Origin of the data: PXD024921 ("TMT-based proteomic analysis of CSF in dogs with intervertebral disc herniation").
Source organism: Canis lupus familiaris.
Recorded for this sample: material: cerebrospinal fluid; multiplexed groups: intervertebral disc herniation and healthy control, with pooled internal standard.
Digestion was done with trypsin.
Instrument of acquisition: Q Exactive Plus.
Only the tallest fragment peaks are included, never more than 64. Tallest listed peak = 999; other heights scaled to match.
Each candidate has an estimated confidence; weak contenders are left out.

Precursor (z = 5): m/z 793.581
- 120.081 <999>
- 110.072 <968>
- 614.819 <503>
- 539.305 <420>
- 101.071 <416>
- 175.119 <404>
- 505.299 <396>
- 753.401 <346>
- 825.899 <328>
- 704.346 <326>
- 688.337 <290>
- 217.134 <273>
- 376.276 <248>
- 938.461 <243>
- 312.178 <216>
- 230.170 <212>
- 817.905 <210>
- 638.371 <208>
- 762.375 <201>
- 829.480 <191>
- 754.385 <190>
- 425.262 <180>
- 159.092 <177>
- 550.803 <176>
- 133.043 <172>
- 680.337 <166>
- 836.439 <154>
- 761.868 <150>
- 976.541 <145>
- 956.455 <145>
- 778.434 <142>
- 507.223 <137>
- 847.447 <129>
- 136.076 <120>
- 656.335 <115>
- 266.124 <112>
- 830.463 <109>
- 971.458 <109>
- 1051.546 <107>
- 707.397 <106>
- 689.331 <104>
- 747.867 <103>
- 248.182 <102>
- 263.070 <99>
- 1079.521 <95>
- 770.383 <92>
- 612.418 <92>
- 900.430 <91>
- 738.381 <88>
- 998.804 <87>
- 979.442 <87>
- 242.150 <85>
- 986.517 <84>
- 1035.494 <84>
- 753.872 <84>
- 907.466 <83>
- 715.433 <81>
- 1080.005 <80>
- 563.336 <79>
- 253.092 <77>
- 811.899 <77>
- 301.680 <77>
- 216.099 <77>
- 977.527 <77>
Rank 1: (tmt)-FQPLNFHDM(ox)FQPFFDMIHQAQQAM(ox)DVNLHR, fair, 70%; (tmt)-FQPLNFHDMFQPFFDM(ox)IHQAQQAM(ox)DVNLHR, speculative, 20%
Too few site-determining ions to place the modification firmly.
From protein: Clusterin (CLU, P25473); Taxon: Canis lupus; Observed mass: 3962.869 Da
Fragment ions (top candidate): imm(F) at 120.081; imm(H) at 110.072; b8++ at 614.819; y4+ at 539.305; imm(Q) at 101.071; y1+ at 175.119; b2+ at 505.299; y6+ at 753.401; b11++ at 825.899; b9++ at 688.337; y2+ at 312.178; intact tag at 230.170; y5+ at 638.371; b10++ isotope at 762.375; b5+ at 829.480; y3+ at 425.262; y7-CH4SO+ at 836.439; b10++ at 761.868; b6+ at 976.541; int PFFD at 507.223; int HQ at 266.124; int DM(ox) at 263.070; y7+ at 900.430; y17++ at 1035.494; b4+ at 715.433; int HD at 253.092